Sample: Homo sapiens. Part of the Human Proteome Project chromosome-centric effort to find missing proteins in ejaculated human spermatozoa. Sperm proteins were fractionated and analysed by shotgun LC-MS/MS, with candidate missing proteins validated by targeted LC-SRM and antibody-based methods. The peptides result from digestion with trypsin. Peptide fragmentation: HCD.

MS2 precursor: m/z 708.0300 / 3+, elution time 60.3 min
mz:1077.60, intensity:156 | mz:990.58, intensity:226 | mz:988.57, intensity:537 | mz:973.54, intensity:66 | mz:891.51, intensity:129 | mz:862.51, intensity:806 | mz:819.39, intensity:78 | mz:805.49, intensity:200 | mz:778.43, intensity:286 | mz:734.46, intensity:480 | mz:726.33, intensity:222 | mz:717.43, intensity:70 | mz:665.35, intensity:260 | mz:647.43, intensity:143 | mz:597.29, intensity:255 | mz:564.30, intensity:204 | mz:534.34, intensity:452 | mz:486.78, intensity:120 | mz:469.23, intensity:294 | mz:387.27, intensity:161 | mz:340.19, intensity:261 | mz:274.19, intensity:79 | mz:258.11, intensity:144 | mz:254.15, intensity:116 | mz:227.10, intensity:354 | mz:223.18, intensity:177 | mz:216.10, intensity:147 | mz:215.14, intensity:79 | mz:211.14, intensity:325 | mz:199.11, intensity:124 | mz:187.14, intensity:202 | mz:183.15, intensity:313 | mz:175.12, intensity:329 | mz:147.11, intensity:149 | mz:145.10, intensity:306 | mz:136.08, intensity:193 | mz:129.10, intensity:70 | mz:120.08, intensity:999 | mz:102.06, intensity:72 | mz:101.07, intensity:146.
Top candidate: TAPELEQEFSQGASLFLVR
Match probability: 0.99
PTMs: none
Elemental formula: C95H148N24O31
Theoretical neutral mass: 2121.0742 Da
Bond coverage: 10 of 18
Protein match: Armadillo-like helical domain containing protein 1 (ARMH1, Q6PIY5)
Organism: Homo sapiens
Measured neutral mass: 2121.068 Da
Ions assigned: 101.07 imm Q | 102.06 imm E | 120.08 imm F | 145.10 a2 | 175.12 y1 | 199.11 int. PE-CO | 216.10 int. SQ | 227.10 int. PE | 258.11 int. EQ | 274.19 y2 | 340.19 int. PEL | 387.27 y3 | 469.23 int. PELE | 486.78 y9-H2O 2+ | 534.34 y4 | 597.29 int. PELEQ | 647.43 y5 | 717.43 y6-NH3 | 726.33 int. PELEQE | 734.46 y6 | 805.49 y7 | 862.51 y8 | 973.54 y9-NH3 | 990.58 y9 | 1077.60 y10